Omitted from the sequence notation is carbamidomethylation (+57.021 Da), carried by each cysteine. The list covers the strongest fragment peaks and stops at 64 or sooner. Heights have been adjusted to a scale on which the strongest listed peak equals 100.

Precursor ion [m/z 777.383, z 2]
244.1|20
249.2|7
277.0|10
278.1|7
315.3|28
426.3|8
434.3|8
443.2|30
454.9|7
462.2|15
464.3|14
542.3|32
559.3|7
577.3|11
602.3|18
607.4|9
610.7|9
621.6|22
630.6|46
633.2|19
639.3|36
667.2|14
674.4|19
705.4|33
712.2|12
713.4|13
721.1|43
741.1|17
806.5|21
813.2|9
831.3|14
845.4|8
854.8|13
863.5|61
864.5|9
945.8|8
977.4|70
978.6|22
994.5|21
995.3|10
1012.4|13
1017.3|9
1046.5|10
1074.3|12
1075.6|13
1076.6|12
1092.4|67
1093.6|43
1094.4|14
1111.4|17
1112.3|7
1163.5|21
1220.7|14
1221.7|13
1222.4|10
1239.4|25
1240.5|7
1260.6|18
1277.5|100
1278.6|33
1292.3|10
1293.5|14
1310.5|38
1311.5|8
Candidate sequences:
1) IYGGADNGTYVQAPK [99%]
Elemental formula: C69H104N18O23 | Calculated monoisotopic mass: 1552.7522 Da | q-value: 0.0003 | Protein's organism: Bacillus subtilis | Neutral mass: 1552.751 Da
Explained peaks: {"244.1": "y(2)", "249.2": "a(2)", "277.0": "b(2)", "315.3": "y(3)", "426.3": "y(4)-NH3", "434.3": "a(5)", "443.2": "y(4)", "462.2": "b(5)", "542.3": "y(5)", "559.3": "b(6)-H2O", "577.3": "b(6)", "639.3": "y(13) 2+", "705.4": "y(6)", "721.1": "y(14) 2+", "806.5": "y(7)", "831.3": "b(9)-H2O", "845.4": "y(8)-H2O", "863.5": "y(8)", "864.5": "y(8) isotope", "977.4": "y(9)", "978.6": "y(9) isotope", "1012.4": "b(10)", "1092.4": "y(10)", "1093.6": "y(10) isotope", "1111.4": "b(11)", "1112.3": "b(11) isotope", "1163.5": "y(11)", "1239.4": "b(12)", "1240.5": "b(12) isotope", "1260.6": "y(13)-NH3", "1277.5": "y(13)", "1278.6": "y(13) isotope", "1293.5": "b(13)-NH3", "1310.5": "b(13)", "1311.5": "b(13) isotope"}

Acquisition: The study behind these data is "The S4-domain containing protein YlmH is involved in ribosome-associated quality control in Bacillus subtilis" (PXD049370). The sample comes from Bacillus subtilis subsp. subtilis str. 168. Sample conditions: strain: 168; material: cells; medium: LB; extract: anti-FLAG affinity pull-down, in-gel tryptic digest. The digesting enzyme was trypsin. The instrument used was Q Exactive Plus. Expect fragment mass errors of up to 0.5 m/z.